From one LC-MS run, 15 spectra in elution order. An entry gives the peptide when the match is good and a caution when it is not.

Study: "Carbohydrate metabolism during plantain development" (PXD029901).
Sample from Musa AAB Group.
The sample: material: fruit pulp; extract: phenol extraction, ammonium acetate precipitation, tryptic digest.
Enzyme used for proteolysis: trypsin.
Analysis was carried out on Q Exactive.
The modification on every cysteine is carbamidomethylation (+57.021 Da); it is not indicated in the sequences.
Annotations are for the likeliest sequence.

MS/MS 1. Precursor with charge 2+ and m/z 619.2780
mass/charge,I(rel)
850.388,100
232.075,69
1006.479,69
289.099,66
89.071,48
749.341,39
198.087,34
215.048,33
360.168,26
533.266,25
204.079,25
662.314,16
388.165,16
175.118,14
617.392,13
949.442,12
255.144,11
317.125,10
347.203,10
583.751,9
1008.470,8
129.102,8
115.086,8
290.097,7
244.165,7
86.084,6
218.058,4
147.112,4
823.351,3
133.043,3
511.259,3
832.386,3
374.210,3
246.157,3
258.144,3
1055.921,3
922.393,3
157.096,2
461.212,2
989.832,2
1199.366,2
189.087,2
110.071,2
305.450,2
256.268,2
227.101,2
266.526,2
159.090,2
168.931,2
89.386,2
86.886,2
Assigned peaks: int(GV-CO) 129.102, imm. C(cam) 133.043, int(GV) 157.096, y1+ 175.118, int(TS) 189.087, a2+ 204.079, int(CG) 218.058, b2+ 232.075, y2+ 246.157, int(GVT) 258.144, b3+ 289.099, int(CGV) 317.125, y3+ 347.203, a4+ 360.168, b4+ 388.165, y5+ 533.266, y6+ 662.314, y7+ 749.341, y8-H2O+ 832.386, y8+ 850.388, y10+ 1006.479
Sequence: ACGVTSEGETAR
Match probability: 99%
Explained intensity: 68% | Bond coverage: 9 of 11

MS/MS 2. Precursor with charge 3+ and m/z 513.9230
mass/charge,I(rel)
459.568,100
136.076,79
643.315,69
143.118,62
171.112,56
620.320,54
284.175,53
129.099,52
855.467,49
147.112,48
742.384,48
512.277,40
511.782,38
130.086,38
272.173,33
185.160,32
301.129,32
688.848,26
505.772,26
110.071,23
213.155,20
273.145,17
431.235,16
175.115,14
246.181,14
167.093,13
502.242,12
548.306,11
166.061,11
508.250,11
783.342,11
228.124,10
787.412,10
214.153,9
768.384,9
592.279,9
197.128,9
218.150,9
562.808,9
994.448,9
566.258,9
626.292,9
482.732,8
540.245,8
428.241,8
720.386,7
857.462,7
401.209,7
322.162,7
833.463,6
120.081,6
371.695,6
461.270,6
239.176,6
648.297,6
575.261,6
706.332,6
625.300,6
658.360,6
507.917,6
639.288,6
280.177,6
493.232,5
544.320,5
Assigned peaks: imm. H 110.071, y1-NH3+ 130.086, imm. Y 136.076, y1+ 147.112, y2+ 246.181, b2+ 301.129, y12+++ 459.568, y4+ 461.270, parent-H2O+++ 507.917, parent-NH3+++ 508.250, b9++ 540.245, y5+ 548.306, y10++ 562.808, y11++ 620.320, b11-NH3++ 639.288, y12++ 688.848, y7+ 768.384
Sequence: YHDRLSGYSSQVK
Match probability: 99%
Explained intensity: 36% | Bond coverage: 8 of 12

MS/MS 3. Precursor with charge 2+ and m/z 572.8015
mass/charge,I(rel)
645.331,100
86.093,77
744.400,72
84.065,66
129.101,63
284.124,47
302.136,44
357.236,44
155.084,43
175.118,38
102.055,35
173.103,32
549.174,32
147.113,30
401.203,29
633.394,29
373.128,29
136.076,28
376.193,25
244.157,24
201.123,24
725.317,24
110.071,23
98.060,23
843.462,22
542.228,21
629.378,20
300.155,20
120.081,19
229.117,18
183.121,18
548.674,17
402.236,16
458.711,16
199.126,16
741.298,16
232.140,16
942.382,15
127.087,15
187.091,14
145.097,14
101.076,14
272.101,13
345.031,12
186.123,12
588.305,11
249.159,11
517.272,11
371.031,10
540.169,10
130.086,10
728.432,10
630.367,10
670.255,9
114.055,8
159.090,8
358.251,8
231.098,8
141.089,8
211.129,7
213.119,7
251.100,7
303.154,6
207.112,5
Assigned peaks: imm. E 102.055, a2+ 145.097, b2-H2O+ 155.084, y1+ 175.118, b3-H2O+ 284.124, b3+ 302.136, b4+ 401.203, y4+ 517.272, y5+ 588.305, y6+ 645.331, y7+ 744.400, y8+ 843.462
Sequence: ATEVVGADVQR
Match probability: 99%
Explained intensity: 31% | Bond coverage: 6 of 10

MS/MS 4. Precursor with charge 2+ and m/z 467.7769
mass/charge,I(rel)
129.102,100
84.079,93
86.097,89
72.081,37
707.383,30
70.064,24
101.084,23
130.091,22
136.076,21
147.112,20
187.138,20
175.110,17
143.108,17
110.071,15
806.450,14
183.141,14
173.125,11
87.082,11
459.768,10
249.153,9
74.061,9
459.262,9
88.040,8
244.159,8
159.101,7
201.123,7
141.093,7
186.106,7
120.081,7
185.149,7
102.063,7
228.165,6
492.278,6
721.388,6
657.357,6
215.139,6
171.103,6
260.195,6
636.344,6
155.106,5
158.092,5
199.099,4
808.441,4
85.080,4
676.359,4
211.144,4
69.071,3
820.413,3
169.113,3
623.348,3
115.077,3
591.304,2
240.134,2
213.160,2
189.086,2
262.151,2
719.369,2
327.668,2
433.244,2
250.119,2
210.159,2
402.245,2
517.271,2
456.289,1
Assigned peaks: imm. V 72.081, imm. L/I 86.097, imm. F 120.081, y1-NH3+ 158.092, b2-H2O+ 210.159, b2-NH3+ 211.144, y2+ 262.151, parent-NH3++ 459.262, parent-NH3++ isotope 459.768, y5+ 636.344, y6+ 707.383, y7+ 806.450
Sequence: KVANFLSR
Match probability: 99%
Explained intensity: 27% | Bond coverage: 4 of 7

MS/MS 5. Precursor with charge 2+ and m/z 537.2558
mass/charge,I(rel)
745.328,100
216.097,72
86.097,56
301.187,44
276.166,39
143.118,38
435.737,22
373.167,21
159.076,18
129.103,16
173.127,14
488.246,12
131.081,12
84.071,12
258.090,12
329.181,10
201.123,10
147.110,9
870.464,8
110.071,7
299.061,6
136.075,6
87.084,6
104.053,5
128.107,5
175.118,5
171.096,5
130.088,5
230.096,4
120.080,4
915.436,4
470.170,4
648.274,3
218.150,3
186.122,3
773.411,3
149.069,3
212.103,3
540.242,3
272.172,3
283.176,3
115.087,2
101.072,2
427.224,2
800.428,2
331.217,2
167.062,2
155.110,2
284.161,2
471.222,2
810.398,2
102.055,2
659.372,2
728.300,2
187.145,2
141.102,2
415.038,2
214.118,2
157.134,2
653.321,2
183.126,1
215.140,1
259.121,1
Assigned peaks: imm. L/I 86.097, a2+ 131.081, b2+ 159.076, y1+ 175.118, b3+ 216.097, int(PC-CO) 230.096, int(PC) 258.090, y2+ 276.166, a4+ 301.187, b4+ 329.181, y6++ 373.167, int(PCPD) 470.170, y4-NH3+ 471.222, y4+ 488.246, y5+ 648.274, y6-NH3+ 728.300, y6+ 745.328, y8+ 915.436
Sequence: SAGIPCPDTR
Match probability: 99%
Explained intensity: 64% | Bond coverage: 7 of 9

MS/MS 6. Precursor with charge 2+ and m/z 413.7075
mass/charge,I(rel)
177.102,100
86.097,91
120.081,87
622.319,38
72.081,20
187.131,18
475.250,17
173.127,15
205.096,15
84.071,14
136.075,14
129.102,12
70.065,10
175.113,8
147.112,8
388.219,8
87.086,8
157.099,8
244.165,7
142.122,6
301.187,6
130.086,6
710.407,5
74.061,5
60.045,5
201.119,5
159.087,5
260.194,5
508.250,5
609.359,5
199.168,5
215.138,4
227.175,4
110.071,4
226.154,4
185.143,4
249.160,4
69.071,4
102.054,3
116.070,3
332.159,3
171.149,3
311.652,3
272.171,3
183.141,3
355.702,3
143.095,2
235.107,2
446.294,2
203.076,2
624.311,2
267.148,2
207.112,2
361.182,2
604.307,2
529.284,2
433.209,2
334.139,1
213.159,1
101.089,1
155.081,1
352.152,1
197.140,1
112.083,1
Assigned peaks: imm. S 60.045, imm. P 70.065, imm. F 120.081, y1-H2O+ 129.102, y1-NH3+ 130.086, y1+ 147.112, int(GP) 155.081, a2+ 177.102, b2+ 205.096, int(FS-CO) 207.112, y2-H2O+ 226.154, int(FS) 235.107, y2+ 244.165, y3+ 301.187, y4+ 388.219, y5+ 475.250, y6-H2O+ 604.307, y6+ 622.319
Sequence: GFFSSGPK
Match probability: 99%
Explained intensity: 51% | Bond coverage: 6 of 7

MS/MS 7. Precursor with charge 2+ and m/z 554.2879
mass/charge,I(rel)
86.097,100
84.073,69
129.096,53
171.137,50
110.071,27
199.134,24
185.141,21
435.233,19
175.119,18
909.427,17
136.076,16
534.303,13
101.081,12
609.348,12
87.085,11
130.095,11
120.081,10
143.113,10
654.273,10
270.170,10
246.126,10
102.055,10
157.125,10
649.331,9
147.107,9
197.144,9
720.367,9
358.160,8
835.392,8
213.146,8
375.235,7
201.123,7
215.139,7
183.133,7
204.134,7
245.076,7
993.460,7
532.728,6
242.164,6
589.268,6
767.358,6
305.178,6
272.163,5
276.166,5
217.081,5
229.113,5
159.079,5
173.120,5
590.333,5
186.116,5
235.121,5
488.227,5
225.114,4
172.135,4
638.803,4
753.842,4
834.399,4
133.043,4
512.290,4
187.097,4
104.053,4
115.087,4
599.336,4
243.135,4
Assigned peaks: imm. L/I 86.097, imm. Y 136.076, y2+ 204.134, y6+ 654.273, y7+ 767.358, y9+ 909.427
Sequence: VVAALGYDDGK
Match probability: 90%
Explained intensity: 20% | Bond coverage: 4 of 10

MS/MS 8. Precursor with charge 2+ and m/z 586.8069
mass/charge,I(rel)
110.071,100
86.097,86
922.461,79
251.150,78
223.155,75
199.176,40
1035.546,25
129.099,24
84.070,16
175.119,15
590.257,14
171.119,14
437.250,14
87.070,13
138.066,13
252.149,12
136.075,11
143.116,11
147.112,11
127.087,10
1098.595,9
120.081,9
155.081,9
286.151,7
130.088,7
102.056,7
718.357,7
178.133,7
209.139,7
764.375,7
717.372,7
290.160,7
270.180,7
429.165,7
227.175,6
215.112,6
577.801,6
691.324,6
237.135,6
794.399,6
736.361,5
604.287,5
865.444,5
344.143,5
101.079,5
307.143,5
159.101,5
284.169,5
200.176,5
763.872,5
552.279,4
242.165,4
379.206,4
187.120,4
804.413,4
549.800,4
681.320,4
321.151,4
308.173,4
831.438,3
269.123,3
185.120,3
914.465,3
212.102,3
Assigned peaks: imm. L/I 86.097, imm. E 102.056, imm. H 110.071, imm. Y 136.075, y1+ 175.119, a2+ 223.155, b2+ 251.150, b3-H2O+ 290.160, b3+ 308.173, y2-NH3+ 321.151, int(EDV) 344.143, b4+ 379.206, y3+ 437.250, y4+ 552.279, parent-H2O++ 577.801, y5+ 681.320, b7-H2O+ 718.357, b7+ 736.361, y6+ 794.399, y7+ 865.444, y8+ 922.461, y9+ 1035.546
Sequence: HLGALEDVYR
Match probability: 99%
Explained intensity: 61% | Bond coverage: 8 of 9

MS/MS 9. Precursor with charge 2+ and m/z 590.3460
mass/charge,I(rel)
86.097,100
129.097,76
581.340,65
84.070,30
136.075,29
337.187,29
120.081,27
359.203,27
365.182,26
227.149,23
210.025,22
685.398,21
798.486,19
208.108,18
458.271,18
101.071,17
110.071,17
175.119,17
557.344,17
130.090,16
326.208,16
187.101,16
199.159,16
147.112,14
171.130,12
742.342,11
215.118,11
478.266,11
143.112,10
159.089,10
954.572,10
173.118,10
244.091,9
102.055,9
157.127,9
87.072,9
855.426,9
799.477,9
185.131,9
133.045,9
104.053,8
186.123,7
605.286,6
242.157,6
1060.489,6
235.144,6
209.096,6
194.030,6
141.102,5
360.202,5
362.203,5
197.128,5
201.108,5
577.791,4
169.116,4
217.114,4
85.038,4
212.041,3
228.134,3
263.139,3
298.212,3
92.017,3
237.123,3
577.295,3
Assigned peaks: imm. L/I 86.097, a1+ 101.071, y1+ 175.119, b2-H2O+ 208.108, y3+ 359.203, b4-NH3+ 365.182, y4+ 458.271, b5-NH3+ 478.266, y5+ 557.344, parent-H2O++ 581.340, y6+ 685.398, y7+ 798.486, y9+ 954.572
Sequence: QPGVLQVVPSR
Match probability: 99%
Explained intensity: 39% | Bond coverage: 7 of 10

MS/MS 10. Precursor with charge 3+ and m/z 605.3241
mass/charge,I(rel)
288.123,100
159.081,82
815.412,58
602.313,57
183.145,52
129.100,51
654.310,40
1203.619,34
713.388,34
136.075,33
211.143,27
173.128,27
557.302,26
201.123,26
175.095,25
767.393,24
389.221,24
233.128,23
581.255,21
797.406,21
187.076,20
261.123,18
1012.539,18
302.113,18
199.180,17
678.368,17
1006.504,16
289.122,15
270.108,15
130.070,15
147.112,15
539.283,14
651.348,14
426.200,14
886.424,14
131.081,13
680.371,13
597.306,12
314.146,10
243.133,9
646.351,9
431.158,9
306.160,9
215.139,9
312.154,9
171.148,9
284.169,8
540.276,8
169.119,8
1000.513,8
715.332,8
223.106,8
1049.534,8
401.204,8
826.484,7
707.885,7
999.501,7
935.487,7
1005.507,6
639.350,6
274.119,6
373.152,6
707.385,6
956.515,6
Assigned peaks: y1-H2O+ 129.100, y2-NH3++ 130.070, a2+ 131.081, imm. Y 136.075, y1+ 147.112, b3-H2O+ 270.108, b3+ 288.123, int(PDV) 312.154, int(PYK) 389.221, b4+ 401.204, b11-H2O++ 597.306, y10++ 602.313, y12++ 707.385, y12++ isotope 707.885, y7-H2O+ 797.406, y7+ 815.412, y10+ 1203.619
Sequence: TGEIPIPYKPDVDIEK
Match probability: 90%
Explained intensity: 38% | Bond coverage: 5 of 15

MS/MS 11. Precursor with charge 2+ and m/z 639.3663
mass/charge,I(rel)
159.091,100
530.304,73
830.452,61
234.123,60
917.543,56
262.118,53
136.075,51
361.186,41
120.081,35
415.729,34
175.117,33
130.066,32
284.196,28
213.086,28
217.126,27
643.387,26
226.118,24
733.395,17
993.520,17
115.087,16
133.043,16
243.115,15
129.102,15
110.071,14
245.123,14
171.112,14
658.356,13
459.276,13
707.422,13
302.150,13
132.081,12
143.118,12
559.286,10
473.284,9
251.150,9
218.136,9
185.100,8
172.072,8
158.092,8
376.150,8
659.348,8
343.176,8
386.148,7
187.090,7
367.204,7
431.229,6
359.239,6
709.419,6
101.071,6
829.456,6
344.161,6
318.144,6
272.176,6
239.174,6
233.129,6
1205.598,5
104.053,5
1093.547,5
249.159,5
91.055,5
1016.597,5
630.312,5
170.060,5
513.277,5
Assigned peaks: imm. Q 101.071, imm. F 120.081, y1-H2O+ 129.102, imm. Y 136.075, a2+ 234.123, b2+ 262.118, int(PGY) 318.144, b3-H2O+ 343.176, b3-NH3+ 344.161, b3+ 361.186, int(PGYL) 431.229, y8++ 459.276, int(PGYLQ) 559.286, int(PGYLQV) 658.356, y8+ 917.543
Sequence: NFVPGYLQVIK
Match probability: 60%

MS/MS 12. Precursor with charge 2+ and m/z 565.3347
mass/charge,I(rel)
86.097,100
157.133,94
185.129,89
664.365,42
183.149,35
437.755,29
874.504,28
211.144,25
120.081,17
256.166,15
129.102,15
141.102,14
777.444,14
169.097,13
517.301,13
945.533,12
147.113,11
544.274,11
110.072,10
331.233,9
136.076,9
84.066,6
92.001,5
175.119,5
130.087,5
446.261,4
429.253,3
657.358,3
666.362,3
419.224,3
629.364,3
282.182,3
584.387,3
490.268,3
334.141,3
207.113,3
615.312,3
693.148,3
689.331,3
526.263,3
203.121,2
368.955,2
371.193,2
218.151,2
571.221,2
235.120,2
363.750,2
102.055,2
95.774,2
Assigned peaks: imm. L/I 86.097, imm. F 120.081, y1-H2O+ 129.102, y1-NH3+ 130.087, int(AP-CO) 141.102, y1+ 147.113, a2+ 157.133, int(AP) 169.097, int(PI-CO) 183.149, b2+ 185.129, int(PI) 211.144, y2+ 218.151, b3+ 256.166, int(IAP) 282.182, y3+ 331.233, int(FAD) 334.141, int(ADLA) 371.193, int(APIF) 429.253, y8++ 437.755, y4+ 446.261, y5+ 517.301, int(PIFAD) 544.274, int(PIFADL) 657.358, y6+ 664.365, y7+ 777.444, y8+ 874.504, y9+ 945.533
Sequence: AIAPIFADLAK
Match probability: 99%
Explained intensity: 88% | Bond coverage: 9 of 10

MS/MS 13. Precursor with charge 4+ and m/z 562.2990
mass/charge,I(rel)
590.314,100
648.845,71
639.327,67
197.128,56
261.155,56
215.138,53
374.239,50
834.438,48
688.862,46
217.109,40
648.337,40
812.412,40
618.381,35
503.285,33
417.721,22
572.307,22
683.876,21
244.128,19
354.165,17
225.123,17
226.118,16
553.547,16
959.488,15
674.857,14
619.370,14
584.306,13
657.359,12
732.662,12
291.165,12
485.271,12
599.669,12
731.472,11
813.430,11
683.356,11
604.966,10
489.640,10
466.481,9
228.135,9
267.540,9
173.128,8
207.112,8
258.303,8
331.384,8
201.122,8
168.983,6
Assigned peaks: int(VP) 197.128, a2+ 215.138, b2-H2O+ 225.123, int(IN) 228.135, y2-NH3+ 244.128, y2+ 261.155, b3-H2O+ 354.165, y3+ 374.239, y7++ 417.721, y4-H2O+ 485.271, y4+ 503.285, y5-H2O+ 572.307, y5+ 590.314, b11-H2O++ 648.337, y7+ 834.438
Sequence: ELELDKFITHSVPFSEINK
Match probability: 90%
Explained intensity: 49% | Bond coverage: 5 of 18

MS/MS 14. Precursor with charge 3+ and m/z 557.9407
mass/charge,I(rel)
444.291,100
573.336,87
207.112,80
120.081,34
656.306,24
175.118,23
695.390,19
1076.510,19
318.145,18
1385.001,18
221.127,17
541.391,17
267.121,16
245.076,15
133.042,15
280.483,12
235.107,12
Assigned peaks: imm. F 120.081, imm. C(cam) 133.042, y1+ 175.118, a2+ 207.112, b2+ 235.107, int(DE) 245.076, b3-H2O+ 318.145, y4+ 444.291, y5+ 573.336, y9+ 1076.510
Sequence: SFTFIDECVEGVLR
Match probability: 90%
Explained intensity: 76% | Bond coverage: 5 of 13

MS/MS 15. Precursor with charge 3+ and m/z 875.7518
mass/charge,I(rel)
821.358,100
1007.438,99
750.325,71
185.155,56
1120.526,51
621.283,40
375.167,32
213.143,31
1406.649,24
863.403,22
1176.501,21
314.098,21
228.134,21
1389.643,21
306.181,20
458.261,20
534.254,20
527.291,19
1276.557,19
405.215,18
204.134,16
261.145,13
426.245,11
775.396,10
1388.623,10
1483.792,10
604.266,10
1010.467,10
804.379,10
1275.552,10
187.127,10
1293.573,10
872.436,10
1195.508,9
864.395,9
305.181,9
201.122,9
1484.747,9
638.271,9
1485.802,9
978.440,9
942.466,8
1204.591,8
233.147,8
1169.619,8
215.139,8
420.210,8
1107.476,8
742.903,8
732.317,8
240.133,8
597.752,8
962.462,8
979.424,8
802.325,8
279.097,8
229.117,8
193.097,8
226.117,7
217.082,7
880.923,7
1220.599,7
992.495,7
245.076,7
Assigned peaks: int(LD-CO) 201.122, y2+ 204.134, int(ES) 217.082, int(LD) 229.117, int(DE) 245.076, int(DY) 279.097, y3+ 305.181, int(PYN) 375.167, y4+ 420.210, y5+ 534.254, y6-NH3+ 604.266, y6+ 621.283, y7-H2O+ 732.317, y7+ 750.325, y8+ 821.358, b8+ 962.462, y9+ 1007.438, y10+ 1120.526, b12-H2O+ 1388.623, b12+ 1406.649
Sequence: LVPYNPDYLDESVLWAESNDTGK
Match probability: 99%
Explained intensity: 49% | Bond coverage: 11 of 22